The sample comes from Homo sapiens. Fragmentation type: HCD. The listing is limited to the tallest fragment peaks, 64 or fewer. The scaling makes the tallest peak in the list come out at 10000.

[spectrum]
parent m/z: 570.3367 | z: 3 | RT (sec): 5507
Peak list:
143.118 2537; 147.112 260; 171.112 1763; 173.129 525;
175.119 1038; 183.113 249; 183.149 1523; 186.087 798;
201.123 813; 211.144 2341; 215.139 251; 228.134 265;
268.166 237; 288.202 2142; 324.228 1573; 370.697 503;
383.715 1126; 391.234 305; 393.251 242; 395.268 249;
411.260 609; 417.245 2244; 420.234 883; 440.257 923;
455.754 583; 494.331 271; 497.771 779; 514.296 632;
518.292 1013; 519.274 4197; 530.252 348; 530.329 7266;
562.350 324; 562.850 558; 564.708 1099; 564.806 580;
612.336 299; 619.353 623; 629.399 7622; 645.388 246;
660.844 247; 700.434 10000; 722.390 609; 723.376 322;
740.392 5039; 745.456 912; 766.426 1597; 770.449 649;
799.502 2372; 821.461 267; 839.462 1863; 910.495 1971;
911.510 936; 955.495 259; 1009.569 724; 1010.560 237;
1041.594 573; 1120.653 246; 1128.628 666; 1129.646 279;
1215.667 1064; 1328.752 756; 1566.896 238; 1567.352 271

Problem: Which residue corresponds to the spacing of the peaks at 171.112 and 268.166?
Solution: That is a gap of 97.054, so it matches proline (P) (residue mass 97.053).

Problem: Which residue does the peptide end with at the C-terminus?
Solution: R, arginine.

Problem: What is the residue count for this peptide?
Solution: Number of residues: 17.

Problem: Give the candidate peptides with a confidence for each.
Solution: AVPLLSSGGQVAVLELR
Posterior probability: 0.99
Runners-up: none close

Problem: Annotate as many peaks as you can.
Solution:
  700.434 y6
  629.399 y5
  530.329 y4
  143.118 a2
  799.502 y7
  211.144 PL internal
  417.245 y3
  288.202 y2
  910.495 b10
  171.112 b2
  324.228 PLL internal
  183.149 PL-CO internal
  1215.667 y12
  175.119 y1
  201.123 LS internal
  186.087 GQ internal
  1328.752 y13
  1009.569 b11
  1128.628 y11
  411.260 PLLS internal
  1041.594 y10
  173.129 LS-CO internal
  494.331 b5
  228.134 QV internal
  183.113 LS-H2O internal
  268.166 b3

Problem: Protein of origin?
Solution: Coronin-7 (CORO7, P57737), residues 512 to 528.

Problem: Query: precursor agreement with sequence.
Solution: Calculated m/z 570.3367 implies an error of 0.0 ppm.